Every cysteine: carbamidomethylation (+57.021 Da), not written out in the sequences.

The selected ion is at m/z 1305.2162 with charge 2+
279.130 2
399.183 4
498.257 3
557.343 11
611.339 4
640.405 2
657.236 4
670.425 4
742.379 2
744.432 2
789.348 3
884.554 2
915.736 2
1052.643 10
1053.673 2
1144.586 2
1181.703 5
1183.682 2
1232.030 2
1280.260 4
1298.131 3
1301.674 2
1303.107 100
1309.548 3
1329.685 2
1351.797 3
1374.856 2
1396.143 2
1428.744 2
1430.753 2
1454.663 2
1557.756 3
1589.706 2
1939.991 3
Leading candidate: GFDVVIIDEAAQAVEPATLIPLATR
Confidence: fairly confident
Lower-ranked matches: none close
Chemical formula: C118H193N29O37; Calculated monoisotopic mass: 2608.4112 Da; Error: +2.5 ppm; Bond coverage: 8 of 24; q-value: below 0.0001; Precursor neutral mass: 2608.418 Da; Residues whose order the peaks leave open: G1-I7, D8-Q12, P16-A17, T18-L19, P21-R25
Marked peaks:
y(5) 557.343
y(6) 670.425
b(7) 744.432
y(8) 884.554
y(10) 1052.643
y(11) 1181.703
a(13) 1301.674
b(13) 1329.685
y(13) 1351.797
b(14) 1428.744
b(15) 1557.756
b(19) 1939.991

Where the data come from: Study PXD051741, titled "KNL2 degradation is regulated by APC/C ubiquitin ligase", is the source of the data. The sample originates from Arabidopsis thaliana. Enzyme: trypsin. Acquired on maXis.